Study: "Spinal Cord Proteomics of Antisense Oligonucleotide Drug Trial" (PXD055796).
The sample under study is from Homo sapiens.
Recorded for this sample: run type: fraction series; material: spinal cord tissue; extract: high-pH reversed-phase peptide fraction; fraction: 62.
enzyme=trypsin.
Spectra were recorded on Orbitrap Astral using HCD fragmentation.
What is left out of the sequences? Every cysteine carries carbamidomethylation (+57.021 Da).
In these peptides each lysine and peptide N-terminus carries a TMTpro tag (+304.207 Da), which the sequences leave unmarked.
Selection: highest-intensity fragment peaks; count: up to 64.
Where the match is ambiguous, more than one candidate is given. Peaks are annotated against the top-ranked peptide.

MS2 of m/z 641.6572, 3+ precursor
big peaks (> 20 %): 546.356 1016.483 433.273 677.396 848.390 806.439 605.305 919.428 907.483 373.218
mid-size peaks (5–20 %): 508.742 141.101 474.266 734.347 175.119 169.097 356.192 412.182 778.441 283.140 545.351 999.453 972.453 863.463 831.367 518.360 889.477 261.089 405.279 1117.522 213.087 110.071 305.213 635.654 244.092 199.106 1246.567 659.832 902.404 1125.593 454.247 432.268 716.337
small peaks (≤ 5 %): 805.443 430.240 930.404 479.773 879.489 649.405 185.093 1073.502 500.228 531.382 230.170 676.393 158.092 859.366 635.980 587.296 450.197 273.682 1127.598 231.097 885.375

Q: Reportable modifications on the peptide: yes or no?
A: Nope.

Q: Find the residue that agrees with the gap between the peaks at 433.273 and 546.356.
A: gap=113.083; residue=leucine or isoleucine (L/I); residue mass=113.084

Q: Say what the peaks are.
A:
- y1, 175.119
- y3, 373.218
- y4, 474.266
- y5, 605.305
- y6, 734.347
- y7, 848.390
- y8, 919.428
- y9, 1016.483
- y9++, 508.742
- y10, 1117.522
- y11, 1246.567
- b1, 433.273
- b2, 546.356
- b3, 677.396
- b4, 806.439
- b5, 907.483
- y1-NH3, 158.092
- y3-NH3, 356.192
- y5-H2O, 587.296
- y6-H2O, 716.337
- y7-NH3, 831.367
- y8-NH3, 902.404
- y9-NH3, 999.453
- y9-NH3++, 500.228
- b5-H2O, 889.477
- a1, 405.279
- a2, 518.360
- a3, 649.405
- a4, 778.441
- a5, 879.489
- prec-H2O+++, 635.654
- prec-NH3+++, 635.980
- int(PA-CO), 141.101
- int(PA), 169.097
- int(TP), 199.106
- int(ET-H2O), 213.087
- int(ET), 231.097
- int(NE), 244.092
- int(ME), 261.089
- int(PAN), 283.140
- int(PANE), 412.182
- whole tag, 305.213

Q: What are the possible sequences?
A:
1. QLMETPANEMTPTR (0.99)

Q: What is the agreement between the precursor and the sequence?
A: The calculated m/z equals 641.6594; accordingly, the error equals -3.4 ppm.

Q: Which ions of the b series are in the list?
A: b1, b2, b3, b4 and b5.

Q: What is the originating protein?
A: Cytosol aminopeptidase (LAP3, P28838), residues 201 to 214.